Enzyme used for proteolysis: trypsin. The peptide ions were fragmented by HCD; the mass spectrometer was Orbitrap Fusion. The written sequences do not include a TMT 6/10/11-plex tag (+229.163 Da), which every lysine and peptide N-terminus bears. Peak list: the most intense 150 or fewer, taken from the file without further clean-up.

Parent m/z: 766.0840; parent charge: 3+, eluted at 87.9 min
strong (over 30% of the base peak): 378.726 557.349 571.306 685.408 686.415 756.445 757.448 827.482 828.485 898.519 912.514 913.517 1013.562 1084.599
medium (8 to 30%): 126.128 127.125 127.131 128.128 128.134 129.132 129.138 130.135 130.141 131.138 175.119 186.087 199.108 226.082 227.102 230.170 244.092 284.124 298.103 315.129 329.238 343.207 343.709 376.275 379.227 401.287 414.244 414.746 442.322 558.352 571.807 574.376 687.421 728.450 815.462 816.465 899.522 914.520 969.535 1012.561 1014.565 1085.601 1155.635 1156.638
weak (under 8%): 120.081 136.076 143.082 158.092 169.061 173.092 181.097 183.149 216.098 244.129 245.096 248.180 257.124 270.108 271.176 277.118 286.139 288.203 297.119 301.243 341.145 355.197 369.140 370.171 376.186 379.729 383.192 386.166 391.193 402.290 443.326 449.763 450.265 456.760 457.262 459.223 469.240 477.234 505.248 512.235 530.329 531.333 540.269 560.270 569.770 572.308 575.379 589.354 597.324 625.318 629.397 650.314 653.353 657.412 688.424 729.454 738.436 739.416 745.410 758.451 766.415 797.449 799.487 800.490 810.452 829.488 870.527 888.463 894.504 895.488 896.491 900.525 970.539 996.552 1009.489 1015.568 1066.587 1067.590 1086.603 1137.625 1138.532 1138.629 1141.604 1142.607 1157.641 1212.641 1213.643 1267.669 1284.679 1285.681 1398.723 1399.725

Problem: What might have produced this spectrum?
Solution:
#1 VLDQAAANEAATPEGVELLR, 0.99

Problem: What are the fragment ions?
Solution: 912.514 y8+, 756.445 b5+, 685.408 b4+, 913.517 y8+ 13C, 686.415 b4+ 13C, 827.482 b6+, 557.349 b3+, 757.448 b5+ 13C, 898.519 b7+, 828.485 b6+ 13C, 1013.562 y9+, 1084.599 y10+, 1085.601 y10+ 13C, 899.522 b7+ 13C, 230.170 cleaved tag, 244.092 int. DQ, 175.119 y1+, 687.421 b4+ 13C2, 1014.565 y9+ 13C, 1156.638 y11+ 13C, 1155.635 y11+, 329.238 b1+, 558.352 b3+ 13C, 815.462 y7+, 914.520 y8+ 13C2, 315.129 int. DQA, 442.322 b2+, 401.287 y3+, 127.131 reporter ion, 129.138 reporter ion, 131.138 reporter ion, 129.132 reporter ion, 1012.561 b8+, 284.124 int. PEG, 130.141 reporter ion, 816.465 y7+ 13C, 227.102 int. PE, 728.450 a5+, 128.128 reporter ion, 128.134 reporter ion, 127.125 reporter ion, 126.128 reporter ion, 130.135 reporter ion, 199.108 int. TP, 186.087 int. AN, 758.451 b5+ 13C2, 1066.587 y10-H2O+, 530.329 y4+, 512.235 int. PEGVE, 1086.603 y10+ 13C2, 383.192 int. PEGV, 829.488 b6+ 13C2, 657.412 a4+, 216.098 int. DQ-CO, 456.760 y8++, 301.243 a1+, 1067.590 y10-H2O+ 13C, 1141.604 b9+, 799.487 a6+, 1157.641 y11+ 13C2, 173.092 int. AT, 895.488 y8-NH3+, 1015.568 y9+ 13C2, 1285.681 y12+ 13C, 1284.679 y12+, 625.318 int. PEGVEL, 288.203 y2+, 900.525 b7+ 13C2, 1142.607 b9+ 13C, 143.082 int. AA, 245.096 int. DQ 13C, 257.124 int. AAN, 457.262 y8++ 13C, 729.454 a5+ 13C, 688.424 b4+ 13C3, 271.176 y2-NH3+, 386.166 int. DQAA, 800.490 a6+ 13C, 443.326 b2+ 13C, 1137.625 y11-H2O+, 896.491 y8-NH3+ 13C, 1138.629 y11-H2O+ 13C, 797.449 y7-H2O+, 1399.725 y13+ 13C, 158.092 y1-NH3+, 286.139 int. EGV, 629.397 y5+, 894.504 y8-H2O+, 531.333 y4+ 13C, 1212.641 b10+, 1213.643 b10+ 13C, 244.129 int. AAT, 810.452 b6-NH3+, 1398.723 y13+, 181.097 int. TP-H2O, 739.416 b5-NH3+, 870.527 a7+, 402.290 y3+ 13C, 738.436 b5-H2O+

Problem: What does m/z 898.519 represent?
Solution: For m/z 898.519, the assignment is b7+: the first 7 residues (VLDQAAA), charge 1+.

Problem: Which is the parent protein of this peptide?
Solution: Caspase 6-like protein BG2 (Decay, Q9NHF9), residues 242 to 261.

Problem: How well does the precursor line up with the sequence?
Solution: Calculation gives m/z 766.0831, hence an error of +1.2 ppm.

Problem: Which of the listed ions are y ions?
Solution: y1, y2, y3, y4, y5, y7, y8, y9, y10, y11, y12 and y13.